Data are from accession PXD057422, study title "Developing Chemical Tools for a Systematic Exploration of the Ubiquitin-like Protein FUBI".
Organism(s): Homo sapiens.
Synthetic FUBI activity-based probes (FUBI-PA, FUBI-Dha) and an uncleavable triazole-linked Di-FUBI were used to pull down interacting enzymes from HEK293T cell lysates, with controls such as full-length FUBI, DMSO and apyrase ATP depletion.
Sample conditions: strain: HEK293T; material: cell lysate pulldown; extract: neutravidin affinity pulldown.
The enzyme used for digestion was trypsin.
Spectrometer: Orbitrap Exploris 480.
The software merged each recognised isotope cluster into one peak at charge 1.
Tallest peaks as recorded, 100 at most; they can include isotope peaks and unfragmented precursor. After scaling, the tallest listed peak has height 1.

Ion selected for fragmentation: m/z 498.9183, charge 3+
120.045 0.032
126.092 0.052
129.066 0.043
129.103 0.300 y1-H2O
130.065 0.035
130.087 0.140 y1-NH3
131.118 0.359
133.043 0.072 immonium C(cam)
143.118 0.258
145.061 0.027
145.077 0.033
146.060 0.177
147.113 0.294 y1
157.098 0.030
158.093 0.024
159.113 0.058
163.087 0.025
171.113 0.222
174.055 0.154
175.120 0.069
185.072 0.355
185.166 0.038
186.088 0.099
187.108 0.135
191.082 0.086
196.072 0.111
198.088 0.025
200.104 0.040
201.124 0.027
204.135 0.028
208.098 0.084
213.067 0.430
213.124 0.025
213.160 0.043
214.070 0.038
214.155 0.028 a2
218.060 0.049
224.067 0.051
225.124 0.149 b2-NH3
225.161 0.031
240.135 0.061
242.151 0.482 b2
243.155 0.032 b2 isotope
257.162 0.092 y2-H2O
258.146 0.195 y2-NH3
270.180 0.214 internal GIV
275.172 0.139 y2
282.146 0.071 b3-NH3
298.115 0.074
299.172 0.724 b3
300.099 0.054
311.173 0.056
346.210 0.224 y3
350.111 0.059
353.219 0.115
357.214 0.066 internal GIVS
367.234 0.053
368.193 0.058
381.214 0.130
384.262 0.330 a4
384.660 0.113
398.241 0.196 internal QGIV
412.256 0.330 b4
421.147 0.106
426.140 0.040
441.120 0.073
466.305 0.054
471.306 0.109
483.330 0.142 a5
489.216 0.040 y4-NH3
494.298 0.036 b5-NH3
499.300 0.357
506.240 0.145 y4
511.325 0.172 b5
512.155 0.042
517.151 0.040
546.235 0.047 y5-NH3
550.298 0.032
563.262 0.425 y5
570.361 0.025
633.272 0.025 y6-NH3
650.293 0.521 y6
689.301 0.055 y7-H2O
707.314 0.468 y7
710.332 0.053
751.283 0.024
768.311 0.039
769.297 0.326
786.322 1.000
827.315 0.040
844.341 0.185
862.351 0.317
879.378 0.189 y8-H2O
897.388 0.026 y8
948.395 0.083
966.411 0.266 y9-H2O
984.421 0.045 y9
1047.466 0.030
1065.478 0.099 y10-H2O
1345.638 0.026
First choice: LQGIVSW[Trp->Kynurenin]GSGC[Carbamidomethyl]AQK [very likely]
Calculated mass: 1493.7297 Da
Matched intensity: 49%
Bonds covered: 12 of 13
Source protein: Serine protease 1 (PRSS1, P00760)
Protein positions: 210-223
Taxon: Bos taurus
Stretches of unproven order: L1-Q2